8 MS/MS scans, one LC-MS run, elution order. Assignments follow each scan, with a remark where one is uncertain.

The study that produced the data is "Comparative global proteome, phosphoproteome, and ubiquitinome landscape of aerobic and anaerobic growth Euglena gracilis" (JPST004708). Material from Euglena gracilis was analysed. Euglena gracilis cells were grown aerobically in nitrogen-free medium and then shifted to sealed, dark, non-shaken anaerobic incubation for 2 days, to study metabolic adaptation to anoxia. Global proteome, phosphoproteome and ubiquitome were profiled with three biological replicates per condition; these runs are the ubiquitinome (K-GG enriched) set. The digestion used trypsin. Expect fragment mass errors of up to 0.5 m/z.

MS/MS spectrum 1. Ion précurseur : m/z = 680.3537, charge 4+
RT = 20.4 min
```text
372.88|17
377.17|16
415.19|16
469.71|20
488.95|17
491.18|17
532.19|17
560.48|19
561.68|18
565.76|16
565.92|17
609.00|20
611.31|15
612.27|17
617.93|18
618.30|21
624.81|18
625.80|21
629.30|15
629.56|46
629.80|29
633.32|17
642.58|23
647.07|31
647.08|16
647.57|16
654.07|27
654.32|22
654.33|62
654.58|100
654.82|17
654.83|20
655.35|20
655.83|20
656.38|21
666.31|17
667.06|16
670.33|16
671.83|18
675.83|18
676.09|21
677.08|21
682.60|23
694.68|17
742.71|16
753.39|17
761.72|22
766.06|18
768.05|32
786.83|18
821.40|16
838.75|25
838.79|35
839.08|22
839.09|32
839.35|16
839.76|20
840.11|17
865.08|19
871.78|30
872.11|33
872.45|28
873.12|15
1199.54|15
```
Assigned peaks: none
Proposed peptide: no reliable match

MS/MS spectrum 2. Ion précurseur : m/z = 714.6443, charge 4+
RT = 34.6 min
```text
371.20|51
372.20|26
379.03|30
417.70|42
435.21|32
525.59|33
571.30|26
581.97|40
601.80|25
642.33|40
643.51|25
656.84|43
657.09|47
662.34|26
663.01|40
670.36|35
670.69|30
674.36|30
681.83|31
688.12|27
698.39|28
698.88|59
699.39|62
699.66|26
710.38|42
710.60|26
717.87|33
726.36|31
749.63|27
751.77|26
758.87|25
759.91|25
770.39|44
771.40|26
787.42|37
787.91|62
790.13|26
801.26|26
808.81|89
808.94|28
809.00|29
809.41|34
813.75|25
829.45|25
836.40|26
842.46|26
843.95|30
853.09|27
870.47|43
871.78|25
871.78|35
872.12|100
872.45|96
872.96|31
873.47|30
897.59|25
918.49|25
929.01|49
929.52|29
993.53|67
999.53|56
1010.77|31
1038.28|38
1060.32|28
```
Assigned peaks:
b3	371.20
y17^3	601.80
y6	642.33
a6	698.39
b6	726.36
y7	770.39
y7 iso1	771.40
b14^2	787.91
y15^2	801.26
b15^2	843.95
b16^2	872.45
b17^2	929.01
b18^2	993.53
Proposed peptide: LQEIKNGRLAMTAM[+15.9949]LGLEVQSHITGK isolated at M+1, tentative, 50%; alternatively LQEIKNGRLAM[+15.9949]TAMLGLEVQSHITGK isolated at M+1, speculative, 35%; alternatively something unlisted, speculative, 15%
Source protein: Chloroplast light-harvesting complex I protein (Lhca7, A8HPD3)
Location: 101-126

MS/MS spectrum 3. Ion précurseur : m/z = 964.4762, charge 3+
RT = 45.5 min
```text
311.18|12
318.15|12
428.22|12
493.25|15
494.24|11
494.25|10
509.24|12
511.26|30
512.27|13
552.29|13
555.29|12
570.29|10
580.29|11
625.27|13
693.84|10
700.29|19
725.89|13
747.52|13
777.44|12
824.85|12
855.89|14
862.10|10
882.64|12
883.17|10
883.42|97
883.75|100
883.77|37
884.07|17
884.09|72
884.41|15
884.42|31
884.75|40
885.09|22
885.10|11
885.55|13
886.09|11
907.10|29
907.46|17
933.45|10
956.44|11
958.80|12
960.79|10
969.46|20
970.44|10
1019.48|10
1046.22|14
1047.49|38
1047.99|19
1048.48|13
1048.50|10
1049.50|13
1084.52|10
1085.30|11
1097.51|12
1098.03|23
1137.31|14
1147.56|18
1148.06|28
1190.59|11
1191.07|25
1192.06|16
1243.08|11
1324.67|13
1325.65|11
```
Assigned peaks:
b6-H2O	493.25
y5	509.24
b6	511.26
b6 iso1	512.27
y6	580.29
y28^3	883.75
y29^3	907.46
b21^2	933.45
y9	956.44
parent-H2O^3	958.80
y20^2	969.46
y21^2	1019.48
y22^2	1047.49
y24^2 or b25-H2O^2	1147.56
y25^2	1191.07
y28^2	1324.67
Proposed peptide: ATAPGLSTVGVVGMGAMGHGIAQM[+15.9949]TAAAGYK, fair, 65%; alternatively ATAPGLSTVGVVGM[+15.9949]GAMGHGIAQMTAAAGYK, speculative, 15%; alternatively ATAPGLSTVGVVGMGAM[+15.9949]GHGIAQMTAAAGYK, speculative, 10%
Source protein: 3-hydroxyacyl-CoA dehydrogenase (Q84T13)
Location: 17-47

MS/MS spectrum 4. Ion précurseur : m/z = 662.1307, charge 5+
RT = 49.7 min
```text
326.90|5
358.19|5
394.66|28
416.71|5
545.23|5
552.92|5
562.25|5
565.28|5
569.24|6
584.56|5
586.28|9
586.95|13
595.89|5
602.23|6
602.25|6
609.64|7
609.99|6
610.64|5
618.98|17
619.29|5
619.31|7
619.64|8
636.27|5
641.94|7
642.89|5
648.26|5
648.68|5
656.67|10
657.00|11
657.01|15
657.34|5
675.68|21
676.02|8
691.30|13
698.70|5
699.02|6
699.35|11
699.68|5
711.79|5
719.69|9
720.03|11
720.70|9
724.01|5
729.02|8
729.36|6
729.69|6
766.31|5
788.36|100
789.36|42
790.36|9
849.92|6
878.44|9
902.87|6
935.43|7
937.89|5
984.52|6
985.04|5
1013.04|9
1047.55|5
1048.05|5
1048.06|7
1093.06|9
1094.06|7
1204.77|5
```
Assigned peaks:
y6^2	394.66
y4-NH3	545.23
y4	562.25
b15^3	586.28
b5-NH3	602.25
b5	619.31
b17^3	657.01
y5	691.30
b12^2	720.03
y6	788.36
y6 iso1	789.36
b14^2	849.92
b15^2	878.44
y7	935.43
b17^2	984.52
b18^2	1013.04
b19^2	1093.06
Proposed peptide: YRVAQ[+0.9840]VIHGRWAM[+15.9949]LGVLGC[+57.0215]WFPEC[+57.0215]INR isolated at M+1, good, 90%
PTMs: deamidation on Q5, oxidation on M13, carbamidomethylation on C19 and carbamidomethylation on C24
Source protein: Light harvesting chlorophyll a /b binding protein of PSII (LHCPII, Q39725)
Location: 882-908

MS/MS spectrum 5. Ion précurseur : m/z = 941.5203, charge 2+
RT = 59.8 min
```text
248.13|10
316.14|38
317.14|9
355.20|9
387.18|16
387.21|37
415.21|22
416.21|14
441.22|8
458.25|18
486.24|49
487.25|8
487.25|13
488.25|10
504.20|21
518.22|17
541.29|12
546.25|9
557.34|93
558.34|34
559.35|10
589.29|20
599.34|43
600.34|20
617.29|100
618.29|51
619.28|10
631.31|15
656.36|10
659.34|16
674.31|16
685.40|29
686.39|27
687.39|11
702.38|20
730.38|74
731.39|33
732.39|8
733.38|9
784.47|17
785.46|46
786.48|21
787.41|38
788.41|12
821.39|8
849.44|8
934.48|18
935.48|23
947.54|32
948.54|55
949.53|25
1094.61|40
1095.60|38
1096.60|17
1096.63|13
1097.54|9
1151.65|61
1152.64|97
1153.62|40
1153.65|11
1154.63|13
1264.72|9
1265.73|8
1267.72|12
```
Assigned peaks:
y2	248.13
b3	316.14
a4	387.21
b4	415.21
a5	458.25
b5	486.24
b5 iso1	487.25
y5	557.34
y5 iso1	558.34
a6	589.29
b6-H2O	599.34
b6-H2O iso1	600.34
b6	617.29
b6 iso1	618.29
y6	685.40
a7	702.38
b7	730.38
b7 iso1	731.39
y7	784.47
b8	787.41
b8 iso1	788.41
y15^2	849.44
b9	934.48
y8	947.54
y9	1094.61
y10	1151.65
y11	1264.72
y11 iso1	1265.73
Proposed peptide: LAMVAMLGFYVQPLVTK isolated at M+1, fair, 75%; alternatively LAMVAMLGFYVQ[+0.9840]PLVTK, speculative, 15%

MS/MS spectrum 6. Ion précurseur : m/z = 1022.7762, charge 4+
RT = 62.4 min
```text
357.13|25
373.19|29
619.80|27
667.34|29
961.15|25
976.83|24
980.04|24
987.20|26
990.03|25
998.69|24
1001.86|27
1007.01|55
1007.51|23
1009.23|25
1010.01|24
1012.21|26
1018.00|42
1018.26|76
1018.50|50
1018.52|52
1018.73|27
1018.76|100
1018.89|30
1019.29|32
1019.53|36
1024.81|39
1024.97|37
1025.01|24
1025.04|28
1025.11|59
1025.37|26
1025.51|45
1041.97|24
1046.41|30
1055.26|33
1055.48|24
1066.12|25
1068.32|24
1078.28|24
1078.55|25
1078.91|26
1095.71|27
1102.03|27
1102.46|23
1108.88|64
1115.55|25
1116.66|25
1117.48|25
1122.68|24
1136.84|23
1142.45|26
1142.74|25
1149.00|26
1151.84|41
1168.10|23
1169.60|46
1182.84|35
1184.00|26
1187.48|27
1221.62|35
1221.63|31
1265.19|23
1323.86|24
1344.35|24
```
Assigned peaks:
b11^2	619.80
b17^2	976.83
y27^3 or y18^2	1018.00
y9	1024.81
y29^3 or a10	1108.88
b10	1136.84
Proposed peptide: EAIISHLSWVTLFLGFHTLGLYVHNDVM[+15.9949]QAFGTPEK isolated at M+1, tentative, 55%; alternatively something unlisted, tentative, 45%

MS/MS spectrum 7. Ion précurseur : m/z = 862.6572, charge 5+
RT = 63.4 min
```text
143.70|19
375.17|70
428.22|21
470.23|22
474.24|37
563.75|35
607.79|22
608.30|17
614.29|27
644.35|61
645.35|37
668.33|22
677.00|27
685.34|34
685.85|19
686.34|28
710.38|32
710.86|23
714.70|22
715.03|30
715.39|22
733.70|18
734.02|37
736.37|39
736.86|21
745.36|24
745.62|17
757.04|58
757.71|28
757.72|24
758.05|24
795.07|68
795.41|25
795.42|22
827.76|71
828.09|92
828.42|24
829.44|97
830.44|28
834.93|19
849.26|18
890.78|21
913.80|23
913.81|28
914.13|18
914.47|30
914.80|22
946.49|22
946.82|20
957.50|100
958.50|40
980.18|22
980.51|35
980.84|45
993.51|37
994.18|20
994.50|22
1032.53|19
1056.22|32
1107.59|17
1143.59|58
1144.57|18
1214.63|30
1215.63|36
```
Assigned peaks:
y3	375.17
y4	474.24
y11^2	607.79
y6	644.35
y13^2	685.85
y7	715.39
y14^2	736.37
b19^3	757.04
b20^3	795.07
b21^3	828.09
y8	829.44
y8 iso1	830.44
b13^2	834.93
b24^3	913.81
b7	914.47
b25^3	946.49
y9	957.50
y9 iso1	958.50
b26^3	980.51
b28^3	1032.53
y21^2	1056.22
y10	1143.59
y10 iso1	1144.57
y11	1214.63
Proposed peptide: LREC[+57.0215]ELIHGRWAM[+15.9949]LFVLGALVGEAVTGVAWQNAGLVEAR isolated at M+1, good, 85%; alternatively something unlisted, speculative, 15%
PTMs: carbamidomethylation on C4 and oxidation on M13
Source protein: Chloroplast light-harvesting protein CP29 Lhcb4 (A4QPH7)
Location: 119-157

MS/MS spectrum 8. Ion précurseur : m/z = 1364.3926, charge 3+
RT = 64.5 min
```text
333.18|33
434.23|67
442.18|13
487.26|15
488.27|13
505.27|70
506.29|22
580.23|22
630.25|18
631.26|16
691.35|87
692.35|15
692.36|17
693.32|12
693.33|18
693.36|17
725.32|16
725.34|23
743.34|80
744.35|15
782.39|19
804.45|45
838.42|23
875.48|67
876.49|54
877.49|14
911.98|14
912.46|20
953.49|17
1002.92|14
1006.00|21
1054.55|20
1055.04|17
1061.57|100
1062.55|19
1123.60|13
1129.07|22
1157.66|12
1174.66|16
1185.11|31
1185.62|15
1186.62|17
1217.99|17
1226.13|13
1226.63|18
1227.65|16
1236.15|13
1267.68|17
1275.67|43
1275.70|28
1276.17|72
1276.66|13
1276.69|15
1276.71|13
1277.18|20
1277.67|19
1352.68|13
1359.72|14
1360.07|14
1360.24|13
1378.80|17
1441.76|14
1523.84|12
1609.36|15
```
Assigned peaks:
y3	333.18
y4	434.23
y5-H2O	487.26
y5	505.27
y5 iso1	506.29
b7	630.25
y6	691.35
y6 iso1	692.35
b8-H2O	725.34
b8	743.34
b8 iso1	744.35
y7	804.45
y8	875.48
b18^2	912.46
b10	953.49
b20^2	1054.55
y9	1061.57
y9 iso1	1062.55
b12	1123.60
y10-NH3	1157.66
y10	1174.66
b22^2	1185.11
b23-H2O^2	1226.13
y11	1275.67
b14	1352.68
y12-NH3	1359.72
y13	1523.84
Proposed peptide: LN[+0.9840]GEGTGLPLGINDPILFWVM[+15.9949]LTVFTTIWALWATSVK, fair, 80%; alternatively something unlisted, speculative, 20%